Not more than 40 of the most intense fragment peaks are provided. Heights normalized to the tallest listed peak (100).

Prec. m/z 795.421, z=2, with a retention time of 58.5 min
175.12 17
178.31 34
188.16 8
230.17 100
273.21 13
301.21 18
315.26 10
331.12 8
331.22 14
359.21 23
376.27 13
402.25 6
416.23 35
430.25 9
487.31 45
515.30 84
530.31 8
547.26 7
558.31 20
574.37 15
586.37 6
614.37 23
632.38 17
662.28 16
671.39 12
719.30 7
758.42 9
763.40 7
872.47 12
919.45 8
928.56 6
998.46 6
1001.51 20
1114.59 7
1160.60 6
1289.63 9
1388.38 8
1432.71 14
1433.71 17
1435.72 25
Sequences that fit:
1. [TMT6plex]-AEQLSNELATER, very strong
Modifications: a TMT 6/10/11-plex tag on the N-terminus | Calculated mass: 1588.8260 Da | Bonds covered: 9 of 11 | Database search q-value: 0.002 | Protein match: Myosin-11 (Myh11, O08638) | Position in protein: 1766-1777 | Organism: Mus musculus | Neutral mass: 1588.827 Da | Termini: one end was not made by the enzyme | Residues the ladder does not order: A9-E11
Interpreted peaks: y1+ 175.12, cleaved tag 230.17, a1+ 273.21, b1+ 301.21, int. SNE 331.12, a2+ 402.25, b2+ 430.25, a3+ 530.31, b3+ 558.31, b4+ 671.39, b5+ 758.42, b6+ 872.47, y8+ 919.45, b7+ 1001.51, b8+ 1114.59, y10+ 1160.60, y11+ 1289.63

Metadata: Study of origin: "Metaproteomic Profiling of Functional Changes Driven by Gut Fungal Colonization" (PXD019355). The sample was obtained from Mus musculus. Experimental condition: material: jejunal tissue. Cleavage enzyme: trypsin. Note that the data were acquired on Orbitrap Fusion Lumos with HCD fragmentation.